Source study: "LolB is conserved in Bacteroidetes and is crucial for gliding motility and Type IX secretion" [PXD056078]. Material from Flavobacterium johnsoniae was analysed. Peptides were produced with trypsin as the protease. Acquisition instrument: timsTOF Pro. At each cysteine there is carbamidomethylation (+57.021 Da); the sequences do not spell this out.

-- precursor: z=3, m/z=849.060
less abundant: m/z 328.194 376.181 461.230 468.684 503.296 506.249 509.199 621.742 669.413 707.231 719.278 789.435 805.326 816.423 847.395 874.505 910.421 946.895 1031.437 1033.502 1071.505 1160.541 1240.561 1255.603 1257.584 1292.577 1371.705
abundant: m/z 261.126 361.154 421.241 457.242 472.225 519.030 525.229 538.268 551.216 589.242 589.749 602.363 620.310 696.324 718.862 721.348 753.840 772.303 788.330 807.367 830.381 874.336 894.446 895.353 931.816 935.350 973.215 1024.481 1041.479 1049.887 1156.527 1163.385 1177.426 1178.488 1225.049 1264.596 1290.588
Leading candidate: LGDNADMAM(+15.99)IELVDFNELYNGGK
Estimated confidence: strong
Other candidates: none close
Modified residues: oxidation on M9
Elemental formula: C109H169N27O39S2
Calculated mass: 2544.1512 Da
Share of listed intensity explained: 22%
Protein match: Large ribosomal subunit protein bL17 (rplQ, A5FN14)
Location: 104-126
Taxon: Flavobacterium johnsoniae
Observed mass: 2544.158 Da
Order not fixed by the main ion series: L1-A8, I10-L12, D14-F15, N16-L18, Y19-K23
Explained peaks:
- b12, 1290.588
- y10, 1156.527
- y5, 538.268
- y5-NH3 2+, 261.126
- b8, 788.330
- y8, 894.446
- b9, 935.350
- y9-NH3, 1024.481
- b10-NH3, 1031.437
- y11, 1255.603